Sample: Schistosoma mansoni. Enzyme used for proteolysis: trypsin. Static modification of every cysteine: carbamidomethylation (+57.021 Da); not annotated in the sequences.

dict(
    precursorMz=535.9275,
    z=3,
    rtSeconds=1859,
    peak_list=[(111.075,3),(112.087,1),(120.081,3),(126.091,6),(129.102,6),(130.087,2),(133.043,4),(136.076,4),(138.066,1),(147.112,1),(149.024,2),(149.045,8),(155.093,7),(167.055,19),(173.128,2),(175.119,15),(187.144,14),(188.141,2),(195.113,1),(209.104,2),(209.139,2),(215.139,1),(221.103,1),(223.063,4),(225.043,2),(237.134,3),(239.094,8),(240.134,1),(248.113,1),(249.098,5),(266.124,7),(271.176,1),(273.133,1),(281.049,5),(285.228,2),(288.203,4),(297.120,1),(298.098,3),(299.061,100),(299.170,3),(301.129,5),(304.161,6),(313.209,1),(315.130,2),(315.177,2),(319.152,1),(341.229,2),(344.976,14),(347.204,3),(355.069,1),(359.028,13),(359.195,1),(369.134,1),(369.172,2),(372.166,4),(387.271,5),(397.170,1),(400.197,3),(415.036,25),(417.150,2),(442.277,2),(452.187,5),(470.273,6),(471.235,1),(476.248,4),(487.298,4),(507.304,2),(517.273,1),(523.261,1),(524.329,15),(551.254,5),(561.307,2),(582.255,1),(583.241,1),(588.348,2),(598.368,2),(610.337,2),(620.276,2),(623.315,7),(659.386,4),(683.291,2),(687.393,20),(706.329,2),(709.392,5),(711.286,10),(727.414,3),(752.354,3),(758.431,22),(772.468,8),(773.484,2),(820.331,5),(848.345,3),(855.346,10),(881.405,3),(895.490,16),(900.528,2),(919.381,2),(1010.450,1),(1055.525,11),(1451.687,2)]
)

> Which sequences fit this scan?
HQADVCHAYHVLR
Conf.: near certain, 99%

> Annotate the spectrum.
imm. R-NH3 112.087
imm. C(cam) 133.043
imm. Y 136.076
y1 175.119
b2-H2O 248.113
b2-NH3 249.098
b2 266.124
y2-NH3 271.176
y2 288.203
internal QAD 315.130
b3-H2O 319.152
internal CHA 369.134
internal HAY 372.166
y3 387.271
internal YHV 400.197
b4 452.187
internal AYHV 471.235
y4-NH3 507.304
a5 523.261
y4 524.329
b5 551.254
a6 683.291
y5 687.393
b6 711.286
y6 758.431
b7 848.345
y7 895.490
b8 919.381
y8 1055.525
y12-NH3 1451.687

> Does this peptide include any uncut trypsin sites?
None present.

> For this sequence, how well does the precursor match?
theoretical_mz=535.9283; error=-1.5 ppm.

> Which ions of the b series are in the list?
b2, b4, b5, b6, b7 and b8.